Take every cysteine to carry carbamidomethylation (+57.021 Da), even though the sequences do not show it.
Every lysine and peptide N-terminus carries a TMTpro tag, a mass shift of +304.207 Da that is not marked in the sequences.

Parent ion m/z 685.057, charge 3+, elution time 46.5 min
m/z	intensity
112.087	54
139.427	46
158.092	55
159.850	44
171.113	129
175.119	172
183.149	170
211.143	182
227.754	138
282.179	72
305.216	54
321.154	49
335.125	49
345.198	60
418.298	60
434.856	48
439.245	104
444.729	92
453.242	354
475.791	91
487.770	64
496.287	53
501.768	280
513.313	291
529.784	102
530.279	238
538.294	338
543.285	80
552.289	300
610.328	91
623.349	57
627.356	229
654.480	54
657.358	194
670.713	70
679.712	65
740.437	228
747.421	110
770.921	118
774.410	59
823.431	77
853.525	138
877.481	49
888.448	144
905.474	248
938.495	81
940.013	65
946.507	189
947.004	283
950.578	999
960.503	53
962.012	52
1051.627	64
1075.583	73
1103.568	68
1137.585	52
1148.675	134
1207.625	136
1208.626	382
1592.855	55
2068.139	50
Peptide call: REGSGNPTPLINPLAGR [99%]
Calculated monoisotopic mass: 2052.1401 Da
Intensity explained: 62%
Backbone bonds with an ion: 8 of 16
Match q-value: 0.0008
From protein: CCR4-NOT transcription complex subunit 2 (CNOT2, Q9NZN8)
Residues: 239-255
Species: Homo sapiens
Measured neutral mass: 2052.149 Da
Identified fragments:
m/z 112.087: immonium R-NH3
m/z 158.092: y1-NH3
m/z 175.119: y1
m/z 183.149: internal-PL-CO
m/z 211.143: internal-PL
m/z 282.179: internal-PLA
m/z 305.216: whole tag
m/z 444.729: b6-NH3++
m/z 453.242: b6++
m/z 475.791: y9++
m/z 496.287: y5-NH3
m/z 501.768: b7++
m/z 513.313: y5
m/z 543.285: b8-H2O++
m/z 552.289: b8++
m/z 610.328: y6-NH3
m/z 623.349: y12-NH3++
m/z 627.356: y6
m/z 657.358: b10++
m/z 740.437: y7
m/z 770.921: b12++
m/z 774.410: b5-NH3
m/z 853.525: y8
m/z 877.481: a6
m/z 888.448: b6-NH3
m/z 905.474: b6
m/z 940.013: b16++
m/z 950.578: y9
m/z 1051.627: y10
m/z 1075.583: a8
m/z 1103.568: b8
m/z 1148.675: y11

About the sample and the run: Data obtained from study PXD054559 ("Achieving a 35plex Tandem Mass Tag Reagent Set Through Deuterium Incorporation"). Species sampled: Homo sapiens. Sample conditions: material: cells. The protein sample was treated with trypsin for digestion. Acquired with HCD fragmentation.